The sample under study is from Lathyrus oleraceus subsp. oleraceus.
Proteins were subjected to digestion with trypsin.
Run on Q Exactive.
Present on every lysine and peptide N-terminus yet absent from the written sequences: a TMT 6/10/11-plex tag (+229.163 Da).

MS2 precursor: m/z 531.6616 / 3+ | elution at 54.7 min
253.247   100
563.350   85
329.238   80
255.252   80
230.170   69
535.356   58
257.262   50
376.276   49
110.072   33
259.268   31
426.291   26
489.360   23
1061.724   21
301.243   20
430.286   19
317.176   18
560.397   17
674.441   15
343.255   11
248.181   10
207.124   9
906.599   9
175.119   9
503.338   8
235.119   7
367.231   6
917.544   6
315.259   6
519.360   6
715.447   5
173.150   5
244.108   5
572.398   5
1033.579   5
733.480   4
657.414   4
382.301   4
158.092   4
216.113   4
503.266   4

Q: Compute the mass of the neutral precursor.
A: Take the m/z, subtract 1.00728, multiply what remains by 3, and you get 1591.963 Da.

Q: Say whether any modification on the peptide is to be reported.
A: No.

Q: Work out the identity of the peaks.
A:
376.28	y_1 +K
489.36	y_2 +L
560.40	y_3 +A
674.44	y_4 +N
917.54	y_6 +GW
329.24	b_1 +V
426.29	b_2 +P
563.35	b_3 +H
367.23	b_5^2+ +IG
1033.58	b_7 +WN
657.41	y_4-17
715.45	b_5-18
301.24	a_1
535.36	a_3
207.12	internal PH-28
216.11	internal GW-28
235.12	internal PH
244.11	internal GW
110.07	H immonium
230.17	intact tag

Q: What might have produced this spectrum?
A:
- VPHIGWNALK: high, 99%